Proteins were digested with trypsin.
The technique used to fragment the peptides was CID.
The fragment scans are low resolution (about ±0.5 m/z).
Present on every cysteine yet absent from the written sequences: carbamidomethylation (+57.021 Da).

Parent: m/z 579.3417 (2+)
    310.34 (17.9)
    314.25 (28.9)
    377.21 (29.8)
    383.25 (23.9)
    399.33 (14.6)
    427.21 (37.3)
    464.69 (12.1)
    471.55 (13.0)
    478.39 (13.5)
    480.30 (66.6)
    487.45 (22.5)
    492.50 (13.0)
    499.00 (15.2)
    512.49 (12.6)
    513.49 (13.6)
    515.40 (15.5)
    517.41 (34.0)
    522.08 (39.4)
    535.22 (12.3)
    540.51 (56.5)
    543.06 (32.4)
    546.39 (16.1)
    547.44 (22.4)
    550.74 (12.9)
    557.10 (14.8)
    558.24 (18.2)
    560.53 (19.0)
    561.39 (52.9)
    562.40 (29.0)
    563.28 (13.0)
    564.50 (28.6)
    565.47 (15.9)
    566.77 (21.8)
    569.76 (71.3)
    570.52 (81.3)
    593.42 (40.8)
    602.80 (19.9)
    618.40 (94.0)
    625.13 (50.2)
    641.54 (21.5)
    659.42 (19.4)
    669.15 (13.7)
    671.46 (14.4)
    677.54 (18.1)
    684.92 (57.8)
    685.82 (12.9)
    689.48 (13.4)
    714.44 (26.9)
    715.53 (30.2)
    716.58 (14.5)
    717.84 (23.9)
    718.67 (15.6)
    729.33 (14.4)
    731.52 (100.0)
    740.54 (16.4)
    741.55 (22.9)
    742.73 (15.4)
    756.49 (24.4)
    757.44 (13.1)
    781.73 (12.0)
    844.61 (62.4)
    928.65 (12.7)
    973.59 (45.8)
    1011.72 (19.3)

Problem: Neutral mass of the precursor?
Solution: It comes to 1156.669 Da, via (m/z − 1.00728) × 2.

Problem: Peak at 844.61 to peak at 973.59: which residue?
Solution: With a residue mass of 129.04, glutamate (E) matches the gap of 128.98.

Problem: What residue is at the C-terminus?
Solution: Residue: lysine (K).

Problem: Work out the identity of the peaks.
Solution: 517.41 (y4), 618.40 (y5), 731.52 (y6), 844.61 (y7), 973.59 (y8), 487.45 (y8²⁺), 314.25 (b3), 427.21 (b4), 540.51 (b5), 641.54 (b6), 1011.72 (b9), 714.44 (y6-NH3), 399.33 (a4), 570.52 (prec-H2O²⁺)

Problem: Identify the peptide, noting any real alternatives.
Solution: ALEIITEQLK
Conf.: almost certain, 99%